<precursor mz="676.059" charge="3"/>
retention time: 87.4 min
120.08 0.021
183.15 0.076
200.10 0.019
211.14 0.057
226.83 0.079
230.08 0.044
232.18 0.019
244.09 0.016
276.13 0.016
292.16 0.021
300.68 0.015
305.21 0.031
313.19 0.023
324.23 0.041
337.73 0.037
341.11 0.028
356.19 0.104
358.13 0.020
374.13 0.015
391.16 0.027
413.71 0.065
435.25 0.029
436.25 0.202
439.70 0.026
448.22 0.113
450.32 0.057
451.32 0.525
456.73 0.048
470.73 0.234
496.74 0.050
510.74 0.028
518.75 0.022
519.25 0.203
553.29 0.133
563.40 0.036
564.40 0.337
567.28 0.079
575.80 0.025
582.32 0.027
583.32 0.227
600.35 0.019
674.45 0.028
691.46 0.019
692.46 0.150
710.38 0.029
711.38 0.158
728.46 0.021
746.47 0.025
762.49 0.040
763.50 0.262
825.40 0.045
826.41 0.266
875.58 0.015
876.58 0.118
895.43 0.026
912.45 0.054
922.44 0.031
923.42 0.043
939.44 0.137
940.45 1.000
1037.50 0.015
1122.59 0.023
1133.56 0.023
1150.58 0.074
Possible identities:
* (tmtpro)-MFQDNPLLAQLK(tmtpro)	0.99
Intensity explained: 68%; Bonds covered: 11 of 11; Measured neutral mass: 2025.155 Da
Peak assignments: [(120.08, "imm(F)"), (183.15, "int. PL-CO"), (200.10, "int. AQ"), (211.14, "int. PL"), (230.08, "int. DN"), (244.09, "int. QD"), (276.13, "int. FQ"), (305.21, "cleaved tag"), (313.19, "int. LAQ"), (324.23, "int. PLL"), (358.13, "int. QDN"), (391.16, "int. FQD"), (436.25, "b1"), (451.32, "y1"), (564.40, "y2"), (583.32, "b2"), (674.45, "y3-H2O"), (692.46, "y3"), (711.38, "b3"), (746.47, "y4-NH3"), (763.50, "y4"), (826.41, "b4"), (876.58, "y5"), (912.45, "a5"), (922.44, "b5-H2O"), (923.42, "b5-NH3"), (940.45, "b5"), (1037.50, "b6"), (1122.59, "a7"), (1133.56, "b7-NH3"), (1150.58, "b7")]

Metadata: Cleaved with trypsin. Instrument | Orbitrap Fusion Lumos.